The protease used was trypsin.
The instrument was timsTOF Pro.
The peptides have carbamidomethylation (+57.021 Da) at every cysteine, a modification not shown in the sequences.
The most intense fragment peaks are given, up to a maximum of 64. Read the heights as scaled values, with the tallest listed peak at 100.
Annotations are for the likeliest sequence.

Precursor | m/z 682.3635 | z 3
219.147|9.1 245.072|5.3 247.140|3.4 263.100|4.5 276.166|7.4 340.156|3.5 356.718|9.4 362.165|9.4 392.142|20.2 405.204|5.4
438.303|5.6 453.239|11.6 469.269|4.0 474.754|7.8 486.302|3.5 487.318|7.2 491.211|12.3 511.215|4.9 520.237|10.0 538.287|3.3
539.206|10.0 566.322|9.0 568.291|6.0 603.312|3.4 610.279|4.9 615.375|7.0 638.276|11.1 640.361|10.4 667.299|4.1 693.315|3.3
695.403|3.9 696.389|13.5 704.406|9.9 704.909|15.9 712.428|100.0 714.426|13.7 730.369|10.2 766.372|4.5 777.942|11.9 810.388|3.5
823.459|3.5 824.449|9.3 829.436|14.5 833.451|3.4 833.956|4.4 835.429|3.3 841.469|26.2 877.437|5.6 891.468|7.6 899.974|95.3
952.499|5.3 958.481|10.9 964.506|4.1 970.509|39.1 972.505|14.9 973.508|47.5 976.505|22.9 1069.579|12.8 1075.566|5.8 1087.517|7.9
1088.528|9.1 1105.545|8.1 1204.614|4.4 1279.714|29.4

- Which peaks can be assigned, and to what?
  y4	487.32
y5	615.38
y6	712.43
y6++	356.72
y7	841.47
y8	970.51
y9	1069.58
y11	1279.71
y11++	640.36
y12++	704.41
y13++	777.94
y15++	899.97
y16++	973.51
b2	247.14
b3	362.17
b4	491.21
b5	638.28
b6	766.37
b8	976.51
b9	1075.57
b9++	538.29
b10	1204.61
y6-NH3	695.40
y7-H2O	823.46
y7-NH3	824.45
y8-H2O	952.50
y14-H2O++	833.45
y14-NH3++	833.96
y15-NH3++	891.47
y16-H2O++	964.51
a2	219.15
a5	610.28
internal FD	263.10
internal FK	276.17
internal PQN	340.16
internal FDE	392.14
internal KPLV	438.30
internal PQNL	453.24
internal QNLI	469.27
internal FKPL	486.30
internal DEFK	520.24
internal FDEF	539.21
internal PQNLI	566.32
internal PLVEE	568.29
y12++ 13C	704.91

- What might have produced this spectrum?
  VFDEFKPLVEEPQNLIK 99%

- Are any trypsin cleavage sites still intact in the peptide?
  No, none.